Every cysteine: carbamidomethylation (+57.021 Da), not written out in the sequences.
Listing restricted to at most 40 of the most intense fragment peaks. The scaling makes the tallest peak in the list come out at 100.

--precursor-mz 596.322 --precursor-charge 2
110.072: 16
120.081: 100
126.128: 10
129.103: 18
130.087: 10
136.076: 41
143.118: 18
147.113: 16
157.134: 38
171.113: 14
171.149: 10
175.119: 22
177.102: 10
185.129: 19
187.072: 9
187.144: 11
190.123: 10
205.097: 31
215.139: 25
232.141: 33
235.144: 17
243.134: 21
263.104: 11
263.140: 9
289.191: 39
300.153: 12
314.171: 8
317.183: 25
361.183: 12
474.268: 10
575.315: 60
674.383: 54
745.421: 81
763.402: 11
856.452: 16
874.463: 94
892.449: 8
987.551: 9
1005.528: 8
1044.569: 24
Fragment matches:
mz,ion
175.119,y1 +R
232.141,y2 +G
361.183,y3 +E
474.268,y4 +L
575.315,y5 +T
674.383,y6 +V
745.421,y7 +A
874.463,y8 +E
987.551,y9 +I
1044.569,y10 +G
205.097,b2 +FG
856.452,y8-H2O
177.102,a2
143.118,internal GI-CO
171.113,internal GI
187.072,internal EG
187.144,internal TL-CO
215.139,internal TL
243.134,internal IE
300.153,internal GIE
314.171,internal IEA
120.081,imm F
Potential peptides:
1. FGIEAVTLEGR 0.99
Formula: C53H86N14O17
Matched intensity: 68%
Bonds covered: 10 of 10
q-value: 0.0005
Order not shown by the fragments: none

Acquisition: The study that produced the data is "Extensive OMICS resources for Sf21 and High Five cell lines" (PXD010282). The study's record names Spodoptera frugiperda and Trichoplusia ni. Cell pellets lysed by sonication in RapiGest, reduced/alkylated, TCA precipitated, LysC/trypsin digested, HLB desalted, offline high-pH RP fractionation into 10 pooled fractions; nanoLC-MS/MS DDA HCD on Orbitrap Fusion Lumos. Sample conditions: strain: Sf21; material: cells; extract: tryptic peptides, high pH reversed-phase prefractionated; method: MaxQuant Andromeda peak list, HCD FTMS. The protease used was trypsin. Note that fragments of known charge are reported as if singly charged.